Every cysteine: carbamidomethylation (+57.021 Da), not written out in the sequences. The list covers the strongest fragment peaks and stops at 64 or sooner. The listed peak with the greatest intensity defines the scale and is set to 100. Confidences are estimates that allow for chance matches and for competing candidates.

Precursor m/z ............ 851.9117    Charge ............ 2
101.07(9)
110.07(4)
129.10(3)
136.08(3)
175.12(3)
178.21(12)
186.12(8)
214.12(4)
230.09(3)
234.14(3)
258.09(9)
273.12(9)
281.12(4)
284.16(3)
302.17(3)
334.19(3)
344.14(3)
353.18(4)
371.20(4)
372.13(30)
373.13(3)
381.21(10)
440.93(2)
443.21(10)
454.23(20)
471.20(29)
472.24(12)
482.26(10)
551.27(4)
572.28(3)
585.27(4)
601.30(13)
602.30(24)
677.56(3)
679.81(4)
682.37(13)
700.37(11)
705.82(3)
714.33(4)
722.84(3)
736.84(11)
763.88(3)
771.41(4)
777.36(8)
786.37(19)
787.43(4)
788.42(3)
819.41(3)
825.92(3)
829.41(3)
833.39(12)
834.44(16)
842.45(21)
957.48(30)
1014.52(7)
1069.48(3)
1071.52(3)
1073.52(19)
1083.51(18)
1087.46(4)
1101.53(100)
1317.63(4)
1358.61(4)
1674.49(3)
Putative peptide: GSQLSARAADGSPCNVL - 0.99
Formula: C68H115N23O26S
Calculated monoisotopic mass: 1701.8104 Da
Precursor mass error: -0.9 ppm
Explained intensity: 67%
Bonds covered: 11 of 16
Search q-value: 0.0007
Precursor neutral mass: 1701.809 Da
Termini: one end was not made by the enzyme
Stretches of unproven order: G1-Q3, S5-R7, P13-C14
Marked peaks:
imm. Q	101.07
NV-CO internal	186.12
NV internal	214.12
PC-CO internal	230.09
PC internal	258.09
b3	273.12
PCN internal	372.13
PCN internal isotope	373.13
PCNV internal	471.20
b12 2+	551.27
y5-NH3	585.27
y5	602.30
b14 2+	679.81
b7-H2O	682.37
b7	700.37
b15 2+	736.84
b8	771.41
b16-H2O 2+	777.36
b16 2+	786.37
b9	842.45
b10	957.48
b11	1014.52
a12	1073.52
b12-H2O	1083.51
b12	1101.53
y13	1317.63
b14	1358.61

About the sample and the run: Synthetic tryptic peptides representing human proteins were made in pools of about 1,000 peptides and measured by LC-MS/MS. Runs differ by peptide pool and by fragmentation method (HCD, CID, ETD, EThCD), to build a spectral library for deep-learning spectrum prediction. Recorded for this sample: run type: standard; material: synthetic tryptic peptide pool. Instrument = Orbitrap Fusion ETD; fragmentation = HCD. Source: synthetic peptides.